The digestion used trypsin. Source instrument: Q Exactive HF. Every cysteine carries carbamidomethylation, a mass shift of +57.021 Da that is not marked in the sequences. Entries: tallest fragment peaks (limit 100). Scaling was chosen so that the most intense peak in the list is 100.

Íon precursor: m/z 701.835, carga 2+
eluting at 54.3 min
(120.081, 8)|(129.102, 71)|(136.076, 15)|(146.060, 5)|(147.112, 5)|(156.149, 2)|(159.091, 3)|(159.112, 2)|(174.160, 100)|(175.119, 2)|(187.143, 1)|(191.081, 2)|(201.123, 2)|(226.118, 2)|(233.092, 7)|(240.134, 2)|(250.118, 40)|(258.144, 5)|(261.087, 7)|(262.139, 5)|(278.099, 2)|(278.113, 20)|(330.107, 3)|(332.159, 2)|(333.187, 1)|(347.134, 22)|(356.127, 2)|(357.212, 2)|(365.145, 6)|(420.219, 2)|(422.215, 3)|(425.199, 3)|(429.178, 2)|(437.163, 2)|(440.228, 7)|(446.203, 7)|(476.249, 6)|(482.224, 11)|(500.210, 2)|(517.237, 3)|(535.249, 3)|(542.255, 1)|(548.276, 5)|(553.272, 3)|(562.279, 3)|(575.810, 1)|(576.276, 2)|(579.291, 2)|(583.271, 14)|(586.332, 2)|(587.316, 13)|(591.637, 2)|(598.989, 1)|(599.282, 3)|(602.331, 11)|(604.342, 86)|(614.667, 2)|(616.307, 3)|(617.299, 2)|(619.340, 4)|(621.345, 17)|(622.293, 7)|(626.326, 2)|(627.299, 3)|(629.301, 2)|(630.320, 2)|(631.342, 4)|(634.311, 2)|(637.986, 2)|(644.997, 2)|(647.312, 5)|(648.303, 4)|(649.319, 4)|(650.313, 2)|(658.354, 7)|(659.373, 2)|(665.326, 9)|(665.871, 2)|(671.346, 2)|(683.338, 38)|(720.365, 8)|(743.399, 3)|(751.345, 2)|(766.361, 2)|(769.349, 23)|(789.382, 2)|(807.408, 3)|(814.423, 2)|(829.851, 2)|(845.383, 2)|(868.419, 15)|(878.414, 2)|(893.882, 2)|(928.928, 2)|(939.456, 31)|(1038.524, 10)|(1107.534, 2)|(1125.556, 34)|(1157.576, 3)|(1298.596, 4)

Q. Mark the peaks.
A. 147.112 [y1]; 262.139 [y2]; 425.199 [y3]; 482.224 [y4]; 583.271 [y5]; 769.349 [y6]; 868.419 [y7]; 939.456 [y8]; 1038.524 [y9]; 1125.556 [y10]; 278.113 [b2]; 365.145 [b3]; 535.249 [b5]; 129.102 [y1-H2O]; 751.345 [y6-H2O]; 261.087 [b2-NH3]; 347.134 [b3-H2O]; 446.203 [b4-H2O]; 517.237 [b5-H2O]; 616.307 [b6-H2O]; 250.118 [a2]; 240.134 [internal SVA-H2O]; 258.144 [internal SVA]; 357.212 [internal SVAV]; 437.163 [internal TGYD]; 136.076 [immonium Y]; 159.091 [immonium W]

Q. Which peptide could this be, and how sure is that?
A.
1. NYSVAVWTGYDK - 0.99

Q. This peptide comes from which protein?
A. PBP1A family penicillin-binding protein (RI536_15590, A0AAW8W0J9, Lactiplantibacillus pentosus), residues 602 to 613; number of other genes with the same peptide: 7.